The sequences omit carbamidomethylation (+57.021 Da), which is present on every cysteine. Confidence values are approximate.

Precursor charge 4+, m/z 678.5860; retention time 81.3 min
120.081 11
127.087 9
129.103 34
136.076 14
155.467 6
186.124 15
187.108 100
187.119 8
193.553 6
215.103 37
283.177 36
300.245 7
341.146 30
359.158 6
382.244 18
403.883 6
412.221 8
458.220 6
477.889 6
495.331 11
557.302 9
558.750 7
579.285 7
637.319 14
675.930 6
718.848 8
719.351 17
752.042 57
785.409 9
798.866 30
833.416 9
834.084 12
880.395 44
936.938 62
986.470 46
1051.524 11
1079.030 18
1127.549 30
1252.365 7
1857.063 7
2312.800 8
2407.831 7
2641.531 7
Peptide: DVGSVPGKVLYCYCGAPNCRGRLL 0.90
PTMs: only the fixed ones
Elemental formula: C116H187N35O34S3
Intensity explained: 73%
Bond coverage: 11 of 23
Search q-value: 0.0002
Source protein: Uncharacterized protein LOC113502290 isoform X1 (LOC113502290, A0A7E5WHH4)
Location: 2246-2269
Species: Trichoplusia ni
Observed mass: 2710.315 Da
Order not shown by the fragments: D1-V2, G3-S4, G7-K8, G15-L24
What each peak is:
557.302,y10^2
637.319,y11^2
718.848,y12^2
798.866,y13^2
880.395,y14^2
936.938,y15^2
986.470,y16^2
1079.030,y18^2
1127.549,y19^2
752.042,y19^3
215.103,b2
359.158,b4
458.220,b5
341.146,b4-18
187.108,a2
186.124,internal-GK
283.177,internal-PGK
382.244,internal-VPGK
495.331,internal-PGKVL
136.076,immonium Y

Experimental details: The material is from Trichoplusia ni. Conditions of this sample: strain: High Five cells; material: purified recombinant human UBR4/KCMF1/CALM1 complex with copurified insect proteins; extract: HisTrap affinity and size-exclusion purification. Peptides were produced with Asp-N as the protease. Peptides were fragmented with HCD and the spectra were recorded on Orbitrap Exploris 480.